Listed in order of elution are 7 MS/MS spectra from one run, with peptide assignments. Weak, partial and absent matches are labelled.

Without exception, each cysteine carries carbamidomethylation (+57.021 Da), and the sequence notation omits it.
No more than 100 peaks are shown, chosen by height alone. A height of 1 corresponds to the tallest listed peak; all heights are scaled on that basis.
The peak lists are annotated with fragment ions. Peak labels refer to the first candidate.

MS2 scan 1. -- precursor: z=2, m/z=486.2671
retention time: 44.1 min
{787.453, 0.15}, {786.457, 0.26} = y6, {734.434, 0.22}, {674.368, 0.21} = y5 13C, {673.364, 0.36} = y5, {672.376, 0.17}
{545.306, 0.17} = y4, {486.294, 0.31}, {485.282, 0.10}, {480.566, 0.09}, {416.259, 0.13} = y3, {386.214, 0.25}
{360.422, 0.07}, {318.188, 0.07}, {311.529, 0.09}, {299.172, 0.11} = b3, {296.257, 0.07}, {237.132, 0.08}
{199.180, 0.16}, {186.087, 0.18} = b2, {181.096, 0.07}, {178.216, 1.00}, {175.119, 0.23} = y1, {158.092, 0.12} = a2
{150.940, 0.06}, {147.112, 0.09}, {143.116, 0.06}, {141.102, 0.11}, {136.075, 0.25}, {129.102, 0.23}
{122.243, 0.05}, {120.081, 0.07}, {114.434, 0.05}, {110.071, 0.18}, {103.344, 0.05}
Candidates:
#1 NAIQEIQR (high, 85%)
Mass error: +0.1 ppm
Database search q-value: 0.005
Protein: Cullin-3 (CUL3, Q13618)

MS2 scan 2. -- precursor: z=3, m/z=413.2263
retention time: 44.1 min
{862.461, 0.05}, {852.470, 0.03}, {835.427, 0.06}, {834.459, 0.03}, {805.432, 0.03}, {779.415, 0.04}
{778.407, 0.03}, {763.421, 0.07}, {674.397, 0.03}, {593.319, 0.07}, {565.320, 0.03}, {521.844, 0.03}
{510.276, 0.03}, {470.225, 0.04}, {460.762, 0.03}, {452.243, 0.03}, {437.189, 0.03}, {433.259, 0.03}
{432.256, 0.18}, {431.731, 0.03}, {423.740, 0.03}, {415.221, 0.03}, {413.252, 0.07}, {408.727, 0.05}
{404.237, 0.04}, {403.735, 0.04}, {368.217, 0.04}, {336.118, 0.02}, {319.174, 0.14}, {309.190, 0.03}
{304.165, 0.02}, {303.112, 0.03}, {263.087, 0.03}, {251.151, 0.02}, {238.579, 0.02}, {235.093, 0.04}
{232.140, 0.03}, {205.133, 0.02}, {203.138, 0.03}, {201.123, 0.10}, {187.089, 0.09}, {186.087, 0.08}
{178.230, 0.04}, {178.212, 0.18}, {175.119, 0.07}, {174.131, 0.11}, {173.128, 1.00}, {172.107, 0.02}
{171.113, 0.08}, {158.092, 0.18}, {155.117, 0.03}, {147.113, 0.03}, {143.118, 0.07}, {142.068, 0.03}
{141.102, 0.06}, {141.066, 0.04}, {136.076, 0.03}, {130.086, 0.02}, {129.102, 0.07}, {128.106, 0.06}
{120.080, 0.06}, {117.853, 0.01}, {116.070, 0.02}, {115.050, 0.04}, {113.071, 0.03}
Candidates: no confident match

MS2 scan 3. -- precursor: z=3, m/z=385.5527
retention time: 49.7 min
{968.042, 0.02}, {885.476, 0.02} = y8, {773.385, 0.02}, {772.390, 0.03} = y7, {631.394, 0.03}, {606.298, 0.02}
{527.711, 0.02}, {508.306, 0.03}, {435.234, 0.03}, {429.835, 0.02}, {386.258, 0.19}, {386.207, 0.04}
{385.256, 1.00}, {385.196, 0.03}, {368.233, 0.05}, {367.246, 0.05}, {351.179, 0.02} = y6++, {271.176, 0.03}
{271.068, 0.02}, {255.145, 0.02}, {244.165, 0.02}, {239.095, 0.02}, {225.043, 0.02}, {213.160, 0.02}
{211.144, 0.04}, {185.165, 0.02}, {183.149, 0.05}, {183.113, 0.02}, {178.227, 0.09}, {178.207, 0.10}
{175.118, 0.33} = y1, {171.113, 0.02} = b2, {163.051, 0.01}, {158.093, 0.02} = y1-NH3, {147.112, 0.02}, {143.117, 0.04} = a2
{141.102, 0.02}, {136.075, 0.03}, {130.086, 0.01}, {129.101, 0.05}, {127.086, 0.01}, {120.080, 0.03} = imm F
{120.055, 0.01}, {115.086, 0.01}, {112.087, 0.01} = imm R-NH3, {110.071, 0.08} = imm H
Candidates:
#1 AVVLAANHFGR (moderate, 70%)

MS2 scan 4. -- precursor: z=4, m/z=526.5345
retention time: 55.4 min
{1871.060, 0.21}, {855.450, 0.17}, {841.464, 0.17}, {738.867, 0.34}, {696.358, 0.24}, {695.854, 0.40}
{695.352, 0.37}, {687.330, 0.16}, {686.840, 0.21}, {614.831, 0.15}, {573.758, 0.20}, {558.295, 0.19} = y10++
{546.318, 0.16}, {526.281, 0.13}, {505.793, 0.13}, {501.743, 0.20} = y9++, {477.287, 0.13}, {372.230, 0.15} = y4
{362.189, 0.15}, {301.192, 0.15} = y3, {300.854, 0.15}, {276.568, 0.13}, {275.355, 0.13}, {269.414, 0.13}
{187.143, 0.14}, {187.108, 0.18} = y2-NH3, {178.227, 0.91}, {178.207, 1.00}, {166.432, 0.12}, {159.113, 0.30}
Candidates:
#1 K[GG]FVVTKGNIAQMYHAPGK (low, 45%)
#2 KFVVTK[GG]GNIAQMYHAPGK (very low, 15%)

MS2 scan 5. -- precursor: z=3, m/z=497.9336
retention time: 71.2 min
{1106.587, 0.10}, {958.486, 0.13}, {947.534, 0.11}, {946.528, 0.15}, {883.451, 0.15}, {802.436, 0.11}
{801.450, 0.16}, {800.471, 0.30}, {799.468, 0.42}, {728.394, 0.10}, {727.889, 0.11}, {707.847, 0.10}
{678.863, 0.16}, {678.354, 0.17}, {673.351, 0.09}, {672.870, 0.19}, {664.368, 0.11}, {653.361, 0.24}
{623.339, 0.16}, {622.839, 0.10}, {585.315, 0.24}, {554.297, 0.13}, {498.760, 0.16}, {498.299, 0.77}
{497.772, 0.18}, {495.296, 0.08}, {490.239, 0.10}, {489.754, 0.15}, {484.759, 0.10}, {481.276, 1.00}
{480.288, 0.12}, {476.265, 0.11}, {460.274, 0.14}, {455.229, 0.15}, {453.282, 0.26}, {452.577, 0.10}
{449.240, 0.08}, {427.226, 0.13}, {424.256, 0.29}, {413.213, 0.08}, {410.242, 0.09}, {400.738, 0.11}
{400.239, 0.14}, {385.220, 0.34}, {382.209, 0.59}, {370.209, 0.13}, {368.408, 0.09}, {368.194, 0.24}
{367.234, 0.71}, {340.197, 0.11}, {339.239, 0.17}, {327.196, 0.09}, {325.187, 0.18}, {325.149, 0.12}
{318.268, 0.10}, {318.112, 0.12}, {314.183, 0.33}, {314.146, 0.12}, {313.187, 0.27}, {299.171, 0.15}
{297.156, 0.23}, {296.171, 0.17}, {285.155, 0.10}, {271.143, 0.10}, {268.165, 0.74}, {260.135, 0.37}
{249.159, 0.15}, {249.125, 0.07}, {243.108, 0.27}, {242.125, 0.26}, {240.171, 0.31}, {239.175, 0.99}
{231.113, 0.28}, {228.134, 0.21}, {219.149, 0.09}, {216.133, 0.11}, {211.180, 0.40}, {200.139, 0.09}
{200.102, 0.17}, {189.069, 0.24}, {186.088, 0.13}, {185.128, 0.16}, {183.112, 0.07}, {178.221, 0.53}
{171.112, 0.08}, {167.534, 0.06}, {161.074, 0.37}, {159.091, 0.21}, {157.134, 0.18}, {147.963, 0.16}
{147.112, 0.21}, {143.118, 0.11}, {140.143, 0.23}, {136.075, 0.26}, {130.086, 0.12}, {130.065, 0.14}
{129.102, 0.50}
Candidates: none found

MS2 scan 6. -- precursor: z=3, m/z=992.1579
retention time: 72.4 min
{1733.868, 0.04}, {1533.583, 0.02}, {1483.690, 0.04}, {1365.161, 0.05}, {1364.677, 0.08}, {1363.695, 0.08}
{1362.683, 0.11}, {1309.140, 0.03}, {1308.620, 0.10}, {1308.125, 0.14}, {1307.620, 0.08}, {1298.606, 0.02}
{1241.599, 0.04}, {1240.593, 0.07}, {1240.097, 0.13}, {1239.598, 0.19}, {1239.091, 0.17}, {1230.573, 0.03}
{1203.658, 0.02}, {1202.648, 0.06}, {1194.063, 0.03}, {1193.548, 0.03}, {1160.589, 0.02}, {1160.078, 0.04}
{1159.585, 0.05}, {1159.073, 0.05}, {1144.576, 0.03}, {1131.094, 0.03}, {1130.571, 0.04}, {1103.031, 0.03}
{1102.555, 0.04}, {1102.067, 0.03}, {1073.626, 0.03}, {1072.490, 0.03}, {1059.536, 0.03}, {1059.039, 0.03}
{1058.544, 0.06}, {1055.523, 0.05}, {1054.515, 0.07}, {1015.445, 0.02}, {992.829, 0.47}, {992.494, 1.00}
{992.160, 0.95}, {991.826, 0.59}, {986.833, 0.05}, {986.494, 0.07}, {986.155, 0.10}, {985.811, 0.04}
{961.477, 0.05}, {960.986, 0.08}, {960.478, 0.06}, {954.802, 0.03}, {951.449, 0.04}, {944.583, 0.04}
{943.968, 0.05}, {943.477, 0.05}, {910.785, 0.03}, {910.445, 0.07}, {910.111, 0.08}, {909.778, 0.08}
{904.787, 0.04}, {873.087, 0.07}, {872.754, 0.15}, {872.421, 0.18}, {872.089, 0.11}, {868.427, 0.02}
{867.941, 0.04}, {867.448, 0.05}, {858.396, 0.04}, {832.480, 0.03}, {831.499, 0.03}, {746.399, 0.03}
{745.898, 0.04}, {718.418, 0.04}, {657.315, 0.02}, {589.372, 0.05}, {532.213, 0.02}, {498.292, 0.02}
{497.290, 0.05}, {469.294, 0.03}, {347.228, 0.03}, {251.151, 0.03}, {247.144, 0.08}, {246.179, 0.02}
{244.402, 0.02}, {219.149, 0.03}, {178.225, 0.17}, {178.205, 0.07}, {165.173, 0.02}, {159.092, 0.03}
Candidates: unassigned

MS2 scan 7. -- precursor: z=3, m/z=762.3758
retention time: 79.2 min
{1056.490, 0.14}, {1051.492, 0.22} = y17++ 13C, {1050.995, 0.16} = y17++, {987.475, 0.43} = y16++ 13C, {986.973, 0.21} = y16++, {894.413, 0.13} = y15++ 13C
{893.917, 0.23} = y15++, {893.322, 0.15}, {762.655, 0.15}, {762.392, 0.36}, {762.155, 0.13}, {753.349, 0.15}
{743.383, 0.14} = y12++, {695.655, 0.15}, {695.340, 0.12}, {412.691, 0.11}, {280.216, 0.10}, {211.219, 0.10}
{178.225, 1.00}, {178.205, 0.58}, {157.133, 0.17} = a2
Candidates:
#1 AIQWGEDGRPFHYLFYTGK (low, 60%)

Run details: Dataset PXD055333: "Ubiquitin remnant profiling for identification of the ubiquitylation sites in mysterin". Sample organism: Homo sapiens. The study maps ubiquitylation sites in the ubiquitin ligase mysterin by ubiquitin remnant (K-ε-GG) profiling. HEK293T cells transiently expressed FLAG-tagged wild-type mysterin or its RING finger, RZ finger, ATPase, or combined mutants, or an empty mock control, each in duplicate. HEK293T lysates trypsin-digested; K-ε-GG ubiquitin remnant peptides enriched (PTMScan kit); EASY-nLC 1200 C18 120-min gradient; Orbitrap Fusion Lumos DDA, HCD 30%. Experimental condition: strain: HEK293T; material: cells; genotype: mysterin RZ finger mutant (H4509A) overexpression; extract: K-ε-GG ubiquitin remnant peptide enrichment. Protein digestion was performed with trypsin. Setup: Orbitrap Fusion Lumos, HCD.